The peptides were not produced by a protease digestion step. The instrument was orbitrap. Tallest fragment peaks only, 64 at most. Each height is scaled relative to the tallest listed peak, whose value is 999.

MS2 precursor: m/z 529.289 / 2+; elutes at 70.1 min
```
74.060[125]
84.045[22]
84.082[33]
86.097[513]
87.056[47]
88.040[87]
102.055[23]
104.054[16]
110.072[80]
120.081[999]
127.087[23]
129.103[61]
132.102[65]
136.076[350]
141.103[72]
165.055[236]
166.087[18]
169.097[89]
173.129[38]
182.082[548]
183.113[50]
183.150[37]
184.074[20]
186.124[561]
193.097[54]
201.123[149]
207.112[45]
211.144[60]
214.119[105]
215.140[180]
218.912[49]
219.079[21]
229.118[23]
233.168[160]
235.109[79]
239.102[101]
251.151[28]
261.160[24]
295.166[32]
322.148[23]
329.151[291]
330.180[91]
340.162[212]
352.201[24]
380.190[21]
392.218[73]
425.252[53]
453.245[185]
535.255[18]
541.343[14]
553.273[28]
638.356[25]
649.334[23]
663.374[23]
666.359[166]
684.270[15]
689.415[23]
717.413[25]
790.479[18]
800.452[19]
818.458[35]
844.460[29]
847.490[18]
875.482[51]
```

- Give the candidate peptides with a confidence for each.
  NVTTHLPLY [99%]

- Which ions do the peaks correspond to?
  74.06,Imm-T
86.10,Imm-L/I
87.06,a1
110.07,Imm-H
136.08,Imm-Y
182.08,y1
186.12,a2
214.12,b2
295.17,y2
340.16,TTH internal
352.20,THL internal
392.22,y3
453.25,TTHL internal
553.27,b5
649.33,b6-NH3
666.36,b6
844.46,y7